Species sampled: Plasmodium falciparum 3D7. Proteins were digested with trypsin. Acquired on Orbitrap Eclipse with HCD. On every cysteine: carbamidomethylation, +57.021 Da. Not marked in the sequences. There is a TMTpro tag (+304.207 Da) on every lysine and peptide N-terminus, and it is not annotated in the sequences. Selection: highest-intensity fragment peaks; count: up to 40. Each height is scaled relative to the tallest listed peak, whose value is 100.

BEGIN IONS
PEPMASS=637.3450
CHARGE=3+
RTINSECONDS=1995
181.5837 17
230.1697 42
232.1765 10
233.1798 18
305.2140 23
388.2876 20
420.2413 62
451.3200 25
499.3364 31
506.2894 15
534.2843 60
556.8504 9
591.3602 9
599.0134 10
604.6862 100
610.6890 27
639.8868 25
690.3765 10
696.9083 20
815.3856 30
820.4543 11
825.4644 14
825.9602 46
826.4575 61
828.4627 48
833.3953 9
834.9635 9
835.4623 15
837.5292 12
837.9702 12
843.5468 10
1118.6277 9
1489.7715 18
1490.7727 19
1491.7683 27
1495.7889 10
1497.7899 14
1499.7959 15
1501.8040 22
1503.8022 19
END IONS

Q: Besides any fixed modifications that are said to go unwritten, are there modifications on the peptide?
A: Yes, it has phosphorylation on S4.

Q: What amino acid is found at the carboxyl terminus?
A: Lysine, K.

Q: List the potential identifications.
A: DNPS(ph)DNKK
Match confidence: confident, 99%

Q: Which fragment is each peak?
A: whole tag 305.2140, b1 420.2413, y1 451.3200, y3^2 499.3364, a2 506.2894, b2 534.2843, y4^2 556.8504, y5-H3PO4^2 591.3602, prec-H3PO4^3 604.6862, y6-H3PO4^2 639.8868, y7-H3PO4^2 696.9083, b5-H3PO4 815.3856

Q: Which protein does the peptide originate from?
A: GTPase-activating protein, putative (PF3D7_1405100, Q8IM43), residues 744 to 751.

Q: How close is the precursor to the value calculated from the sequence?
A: m/z calculated: 637.3449. Resulting error: +0.2 ppm.

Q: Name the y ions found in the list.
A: y1, y3 and y4.